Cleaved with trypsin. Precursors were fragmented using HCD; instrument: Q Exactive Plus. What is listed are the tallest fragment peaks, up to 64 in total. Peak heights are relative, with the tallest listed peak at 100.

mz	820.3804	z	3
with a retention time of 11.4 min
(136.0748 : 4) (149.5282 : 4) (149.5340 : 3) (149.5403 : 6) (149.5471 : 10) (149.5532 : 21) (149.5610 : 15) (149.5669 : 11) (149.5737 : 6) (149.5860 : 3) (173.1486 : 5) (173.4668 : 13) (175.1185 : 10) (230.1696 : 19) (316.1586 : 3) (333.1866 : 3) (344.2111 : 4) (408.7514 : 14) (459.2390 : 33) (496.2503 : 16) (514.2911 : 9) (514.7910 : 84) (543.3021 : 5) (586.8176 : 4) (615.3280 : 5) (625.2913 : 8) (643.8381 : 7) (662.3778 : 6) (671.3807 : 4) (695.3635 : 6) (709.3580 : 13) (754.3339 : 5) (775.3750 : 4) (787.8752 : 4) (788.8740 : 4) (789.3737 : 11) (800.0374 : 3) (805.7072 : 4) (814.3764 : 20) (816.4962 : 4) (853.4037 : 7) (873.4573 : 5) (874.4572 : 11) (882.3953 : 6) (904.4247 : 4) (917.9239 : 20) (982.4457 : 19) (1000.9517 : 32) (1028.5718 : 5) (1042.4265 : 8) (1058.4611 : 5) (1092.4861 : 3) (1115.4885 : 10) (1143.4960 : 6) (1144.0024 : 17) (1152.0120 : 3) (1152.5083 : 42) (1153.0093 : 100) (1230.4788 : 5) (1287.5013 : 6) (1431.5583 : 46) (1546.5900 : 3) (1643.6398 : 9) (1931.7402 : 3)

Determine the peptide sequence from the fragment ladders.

Precursor: m/z 820.3804; charge: 3+; neutral mass: 2458.119 Da.

y ions, from the C-terminus, starting at water plus a proton (19.018):
y1 175.1185: +156.1007 = R
y3 333.1866: +158.0681 = a gap (could be A + S, or G + T, in either order)
y4 496.2503: +163.0637 = Y
y5 625.2913: +129.0410 = E
y6 754.3339: +129.0426 = E
y7 882.3953: +128.0614 = Q
y8 1042.4265: +160.0312 = C(+57.02)
y10 1230.4788: +188.0523 = a gap (could be G + M, in either order)
y11 1287.5013: +57.0225 = G
y13 1431.5583: +144.0570 = a gap (could be G + S, in either order)
y14 1546.5900: +115.0317 = D
y15 1643.6398: +97.0498 = P
Remainder from the last y ion to MH+: 815.49 = a gap, left open

b ions, from the N-terminus, starting at a proton (1.007):
b1 344.2111: +343.2038 = N with the terminal +229.16
b2 459.2390: +115.0279 = D
b3 816.4962: +357.2572 = K(+229.16)
b5 1028.5718: +212.0756 = a gap (could be D + P, in either order)

From these steps alone: [TMT6plex]-NDK[TMT6plex]PD<144.0570>G<188.0523>C[Carbamidomethyl]QEEY<158.0681>R.

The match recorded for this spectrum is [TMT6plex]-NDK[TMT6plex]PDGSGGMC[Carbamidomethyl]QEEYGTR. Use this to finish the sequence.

GS accounts for the 144.0570 gap (calc. 144.053).
GM accounts for the 188.0523 gap (calc. 188.062).
GT accounts for the 158.0681 gap (calc. 158.069).
Peptide mass: 2458.126 Da (calculated).

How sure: near certain, 99%
Annotated peaks: y1 175.1185; y3 333.1866; y4 496.2503; y5 625.2913; y6 754.3339; y7 882.3953; y8 1042.4265; y10 1230.4788; y11 1287.5013; y13 1431.5583; y14 1546.5900; y15 1643.6398; y16²⁺ 1000.9517; y17²⁺ 1058.4611; b1 344.2111; b2 459.2390; b3 816.4962; b3²⁺ 408.7514; b5 1028.5718; b5²⁺ 514.7910; b6²⁺ 543.3021; b7²⁺ 586.8176; b8²⁺ 615.3280; b9²⁺ 643.8381; b10²⁺ 709.3580; b11²⁺ 789.3737; b12²⁺ 853.4037; b13²⁺ 917.9239; b14²⁺ 982.4457; b16²⁺ 1092.4861; y3-NH3 316.1586; parent-H2O³⁺ 814.3764; immonium Y 136.0748; intact tag 230.1696